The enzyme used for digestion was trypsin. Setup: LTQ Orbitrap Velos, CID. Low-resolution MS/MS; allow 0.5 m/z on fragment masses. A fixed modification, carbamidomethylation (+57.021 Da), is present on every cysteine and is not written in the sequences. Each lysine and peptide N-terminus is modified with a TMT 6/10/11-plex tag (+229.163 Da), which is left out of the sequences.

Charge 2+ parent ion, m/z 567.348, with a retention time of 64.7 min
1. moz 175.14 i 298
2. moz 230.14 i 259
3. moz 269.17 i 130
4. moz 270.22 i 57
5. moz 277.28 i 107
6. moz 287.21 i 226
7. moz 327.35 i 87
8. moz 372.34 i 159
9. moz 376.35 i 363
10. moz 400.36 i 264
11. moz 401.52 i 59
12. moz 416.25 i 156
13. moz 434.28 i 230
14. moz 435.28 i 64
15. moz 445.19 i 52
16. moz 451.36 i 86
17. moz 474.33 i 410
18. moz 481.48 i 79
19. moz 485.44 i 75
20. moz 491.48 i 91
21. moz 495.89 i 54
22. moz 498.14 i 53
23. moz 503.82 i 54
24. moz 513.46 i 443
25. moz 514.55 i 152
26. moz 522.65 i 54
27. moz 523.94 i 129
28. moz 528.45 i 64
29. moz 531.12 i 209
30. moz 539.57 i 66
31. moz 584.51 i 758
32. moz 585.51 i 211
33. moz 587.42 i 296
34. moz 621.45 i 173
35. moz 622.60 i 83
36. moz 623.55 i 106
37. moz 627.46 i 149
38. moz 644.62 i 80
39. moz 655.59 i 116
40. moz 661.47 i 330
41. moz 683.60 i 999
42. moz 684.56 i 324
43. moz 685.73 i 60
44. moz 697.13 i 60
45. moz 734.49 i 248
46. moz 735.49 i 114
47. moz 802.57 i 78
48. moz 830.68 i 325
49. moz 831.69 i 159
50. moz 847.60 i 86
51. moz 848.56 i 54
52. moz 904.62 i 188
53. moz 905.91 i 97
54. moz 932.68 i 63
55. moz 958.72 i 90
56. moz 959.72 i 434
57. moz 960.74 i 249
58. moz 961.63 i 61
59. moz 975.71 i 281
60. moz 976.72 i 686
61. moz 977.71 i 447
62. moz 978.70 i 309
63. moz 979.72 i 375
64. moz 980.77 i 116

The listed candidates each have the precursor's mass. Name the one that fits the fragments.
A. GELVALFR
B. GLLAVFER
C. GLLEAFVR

It is B, GLLAVFER. Matching the b and y ions to the spectrum gives 6 for A, 12 for B and 8 for C.

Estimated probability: 0.99
Labelled peaks:
y(1)	175.14
y(3)	451.36
y(5)	621.45
y(6)	734.49
y(7)	847.60
b(2)	400.36
b(3)	513.46
b(4)	584.51
b(5)	683.60
b(6)	830.68
b(7)	959.72
y(3)-17	434.28
a(2)	372.34
a(3)	485.44
a(5)	655.59
a(6)	802.57
b(1) or y(2)-17	287.21
b(2) iso1	401.52
y(3)-17 iso1	435.28
b(3) iso1	514.55
b(4) iso1	585.51
y(5) iso1	622.60
b(5) iso1	684.56
y(6) iso1	735.49
b(6) iso1	831.69
y(7) iso1	848.56
b(7) iso1	960.74